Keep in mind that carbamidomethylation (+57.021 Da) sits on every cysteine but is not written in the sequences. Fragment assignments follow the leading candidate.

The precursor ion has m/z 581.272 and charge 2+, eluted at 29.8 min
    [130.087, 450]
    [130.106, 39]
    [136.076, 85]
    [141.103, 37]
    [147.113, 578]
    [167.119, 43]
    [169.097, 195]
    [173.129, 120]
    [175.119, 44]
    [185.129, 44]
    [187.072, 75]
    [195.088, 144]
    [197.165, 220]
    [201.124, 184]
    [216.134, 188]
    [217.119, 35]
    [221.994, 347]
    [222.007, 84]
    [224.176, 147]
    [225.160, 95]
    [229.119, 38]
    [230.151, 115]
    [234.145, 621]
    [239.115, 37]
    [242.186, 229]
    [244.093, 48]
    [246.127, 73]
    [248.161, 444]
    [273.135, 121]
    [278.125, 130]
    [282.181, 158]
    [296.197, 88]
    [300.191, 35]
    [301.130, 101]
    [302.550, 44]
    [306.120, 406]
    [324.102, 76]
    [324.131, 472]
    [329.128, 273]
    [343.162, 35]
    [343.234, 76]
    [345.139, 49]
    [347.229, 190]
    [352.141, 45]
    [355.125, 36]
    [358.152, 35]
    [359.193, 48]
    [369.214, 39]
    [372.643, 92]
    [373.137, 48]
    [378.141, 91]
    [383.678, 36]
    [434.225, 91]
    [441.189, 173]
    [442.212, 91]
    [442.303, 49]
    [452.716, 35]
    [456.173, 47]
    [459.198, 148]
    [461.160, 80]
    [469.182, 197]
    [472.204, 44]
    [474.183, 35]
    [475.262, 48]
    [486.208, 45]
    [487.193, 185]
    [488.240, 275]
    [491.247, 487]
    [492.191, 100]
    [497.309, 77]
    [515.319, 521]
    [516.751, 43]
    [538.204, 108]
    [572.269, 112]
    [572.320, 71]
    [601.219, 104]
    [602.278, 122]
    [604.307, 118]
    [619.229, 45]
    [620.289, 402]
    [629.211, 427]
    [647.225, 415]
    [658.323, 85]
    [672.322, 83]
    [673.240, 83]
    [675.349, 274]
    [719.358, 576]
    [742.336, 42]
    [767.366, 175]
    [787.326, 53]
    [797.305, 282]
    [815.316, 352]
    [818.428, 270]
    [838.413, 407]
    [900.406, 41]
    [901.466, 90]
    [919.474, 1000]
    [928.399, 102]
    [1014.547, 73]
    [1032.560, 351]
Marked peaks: 147.11 = y1 +K; 234.15 = y2 +S; 347.23 = y3 +L; 515.32 = y5 +PA; 675.35 = y6 +C; 838.41 = y7 +Y; 488.24 = y8 2+ +H; 516.75 = y9 2+ +G; 187.07 = b2 +EG; 324.13 = b3 +H; 487.19 = b4 +Y; 647.23 = b5 +C; 372.64 = b6 2+ +P; 815.32 = b7 +A; 928.40 = b8 +L; 130.09 = y1-NH3; 216.13 = y2-H2O; 217.12 = y2-NH3; 497.31 = y5-H2O; 658.32 = y6-NH3; 306.12 = b3-H2O; 469.18 = b4-H2O; 629.21 = b5-H2O; 797.31 = b7-H2O; 459.20 = a4; 619.23 = a5; 900.41 = a8; 572.27 = precursor-H2O 2+; 141.10 = int(PA-CO); 169.10 = int(PA); 173.13 = int(LS-CO); 185.13 = int(AL); 195.09 = int(GH); 201.12 = int(LS); 273.14 = int(HY-CO); 282.18 = int(PAL); 301.13 = int(HY); 324.10 = int(YC); 329.13 = int(CPA); 358.15 = int(GHY); 369.21 = int(PALS); 442.21 = int(CPAL); 461.16 = int(HYC); 492.19 = int(YCPA); 136.08 = Y immonium
Peptide candidates:
1) EGHYCPALSK, probability 99%
Modified residues: only the fixed ones
Elemental formula: C50H76N14O16S
Matched intensity: 54%
Bond coverage: 9 of 9
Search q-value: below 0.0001
From protein: peptidylprolyl isomerase (KK1_010522, A0A151TW16)
Residues: 194-203
Stretches of unproven order: none
Likely co-fragmented peptide: KLTVVEGGETK (2+, m/z 580.83): 242.19 = b2; 248.16 = y2; 343.23 = b3; 434.23 = y4; 442.30 = b4; 491.25 = y5; 620.29 = y6; 719.36 = y7; 818.43 = y8; 919.47 = y9; 1014.55 = b10; 1032.56 = y10

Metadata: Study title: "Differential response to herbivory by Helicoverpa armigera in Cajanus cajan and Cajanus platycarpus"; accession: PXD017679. Species of origin: Cajanus cajan. Leaf proteomes of pod borer susceptible Cajanus cajan and resistant wild relative Cajanus platycarpus are compared after Helicoverpa armigera herbivory. The design likely includes control and herbivore-fed leaves at time points such as 96 h. Experimental condition: material: leaf. Proteolysis: trypsin. Data acquired on Q Exactive HF.